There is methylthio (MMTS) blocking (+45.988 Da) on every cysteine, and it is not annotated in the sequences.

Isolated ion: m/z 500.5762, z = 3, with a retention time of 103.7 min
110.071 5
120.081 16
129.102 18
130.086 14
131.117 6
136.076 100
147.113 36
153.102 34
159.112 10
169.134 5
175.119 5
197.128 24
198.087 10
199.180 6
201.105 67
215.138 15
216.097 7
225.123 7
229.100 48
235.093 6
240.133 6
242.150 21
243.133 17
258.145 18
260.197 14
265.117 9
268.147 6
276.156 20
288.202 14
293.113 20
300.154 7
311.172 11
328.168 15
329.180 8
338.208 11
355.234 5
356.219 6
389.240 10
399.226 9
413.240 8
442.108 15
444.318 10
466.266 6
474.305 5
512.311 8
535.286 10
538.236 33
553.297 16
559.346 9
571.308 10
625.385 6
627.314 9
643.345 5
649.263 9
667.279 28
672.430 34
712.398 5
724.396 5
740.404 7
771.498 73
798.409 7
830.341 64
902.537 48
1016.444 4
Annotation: 147.11 y1, 276.16 y2, 389.24 y3, 538.24 y4, 667.28 y5, 830.34 y6, 1016.44 y8, 243.13 b2, 356.22 b3, 571.31 b5, 129.10 y1-H2O, 130.09 y1-NH3, 258.15 y2-H2O, 649.26 y5-H2O, 225.12 b2-H2O, 338.21 b3-H2O, 466.27 b4-H2O, 553.30 b5-H2O, 215.14 a2, 311.17 int. LQS-H2O, 329.18 int. LQS, 355.23 int. ILQ, 442.11 int. YEC, 136.08 immonium Y
Peptide call: EILQSVYECIEK
Confidence: 0.99
Runners-up: none
Modifications: only the fixed ones; Formula: C65H106N14O22S2; Calculated monoisotopic mass: 1498.7048 Da; Share of listed intensity explained: 44%; Bond coverage: 10 of 11; Order not fixed by the main ion series: E1-I2

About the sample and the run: Sample species: Rattus norvegicus. Sample conditions: strain: BXH6 recombinant inbred; material: liver; genotype: Tuft1 nonsense mutant. The peptides come from proteins digested with trypsin. Which instrument and fragmentation? Orbitrap Exploris 480 and HCD.